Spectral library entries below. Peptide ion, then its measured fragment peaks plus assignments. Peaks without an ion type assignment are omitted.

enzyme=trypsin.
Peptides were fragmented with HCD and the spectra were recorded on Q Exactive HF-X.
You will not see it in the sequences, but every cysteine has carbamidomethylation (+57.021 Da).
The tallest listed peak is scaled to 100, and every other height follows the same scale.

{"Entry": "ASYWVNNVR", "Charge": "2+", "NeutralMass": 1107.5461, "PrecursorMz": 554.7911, "mass_to_charge": [950.4963, 787.4319, 770.3993, 601.3499, 508.2242, 502.2802, 485.2527, 480.2308, 394.2203, 388.2354, 385.7062, 350.1548, 322.1597, 304.1334, 274.1903, 251.1055, 223.1109, 175.1225, 159.0937, 159.0789, 136.0777, 131.0836], "ab": [13, 58, 3, 74, 4, 38, 4, 2, 4, 4, 7, 13, 17, 15, 3, 3, 9, 11, 35, 6, 100, 7], "ann": ["y(7)", "y(6)", "y(6)-17", "y(5)", "b(4)", "y(4)", "y(4)-17", "a(4)", "y(6)^2", "y(3)", "y(6)-17^2", "internal YW", "internal YW-28", "b(3)-18", "y(2)", "internal SY", "internal SY-28", "y(1)", "immonium W", "b(2)", "immonium Y", "a(2)"]}
Est. probability: 0.99

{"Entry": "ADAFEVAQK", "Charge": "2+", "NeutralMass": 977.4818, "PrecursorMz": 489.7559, "mass_to_charge": [907.4611, 792.4357, 721.3978, 574.3278, 556.3206, 445.2834, 376.1914, 348.1584, 346.2137, 275.1751, 258.1482, 258.1123, 257.1638, 187.0741, 159.0790, 147.1149, 130.0885, 129.1043, 120.0828, 102.0568], "ab": [11, 37, 43, 54, 11, 33, 7, 10, 35, 13, 18, 25, 9, 65, 40, 42, 22, 100, 41, 7], "ann": ["y(8)", "y(7)", "y(6)", "y(5)", "y(5)-18", "y(4)", "internal FEV", "internal AFE", "y(3)", "y(2)", "y(2)-17", "b(3)", "y(2)-18", "b(2)", "a(2)", "y(1)", "y(1)-17", "y(1)-18", "immonium F", "immonium E"]}
Est. probability: 0.99

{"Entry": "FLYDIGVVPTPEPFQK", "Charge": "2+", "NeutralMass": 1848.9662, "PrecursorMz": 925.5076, "mass_to_charge": [1198.6628, 1141.6450, 1042.5709, 943.5016, 808.4352, 745.3990, 709.3705, 539.2579, 519.3004, 392.1876, 261.1634, 233.1683, 147.1149, 136.0777, 120.0827], "ab": [49, 10, 45, 100, 12, 47, 8, 39, 55, 18, 47, 40, 10, 16, 36], "ann": ["y(11)", "y(10)", "y(9)", "y(8)", "b(7)", "y(6)", "b(6)", "b(4)", "y(4)", "internal LYD", "b(2)", "a(2)", "y(1)", "immonium Y", "immonium F"]}
Est. probability: 0.99

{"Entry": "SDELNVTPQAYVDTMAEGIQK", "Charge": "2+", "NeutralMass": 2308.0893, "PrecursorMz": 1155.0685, "mass_to_charge": [1750.8917, 1651.8214, 1550.7739, 1325.6584, 1254.6210, 1091.5542, 992.4852, 877.4566, 826.4130, 775.8901, 759.3620, 742.3372, 741.3511, 731.3680, 674.3230, 658.3134, 645.3673, 641.2873, 640.3014, 630.3214, 574.3286, 542.2160, 541.2300, 456.2509, 445.2831, 445.1994, 428.2560, 427.1897, 358.1653, 357.1816, 339.1710, 332.1134, 327.2075, 315.1707, 297.1598, 275.1750, 258.1484, 228.1375, 226.1220, 214.1215, 203.0691], "ab": [5, 36, 100, 11, 16, 14, 16, 12, 9, 15, 29, 18, 11, 4, 4, 33, 12, 14, 6, 7, 8, 13, 5, 5, 13, 18, 4, 5, 4, 6, 5, 36, 5, 9, 7, 6, 4, 6, 6, 9, 11], "ann": ["y(16)", "y(15)", "y(14)", "y(12)", "y(11)", "y(10)", "y(9)", "y(8)", "y(15)^2", "y(14)^2", "b(7)", "b(7)-17", "b(7)-18", "a(7)", "internal PQAYVD", "b(6)", "y(6)", "b(6)-17", "b(6)-18", "a(6)", "y(5)", "b(5)-17", "b(5)-18", "internal ELNV", "y(4)", "b(4)", "y(4)-17", "b(4)-18", "internal DEL", "internal ELN", "internal ELN-18", "b(3)", "internal LNV", "internal NVT", "internal PQA", "y(2)", "y(2)-17", "internal LN", "internal PQ", "internal NV", "b(2)"]}
Est. probability: 0.99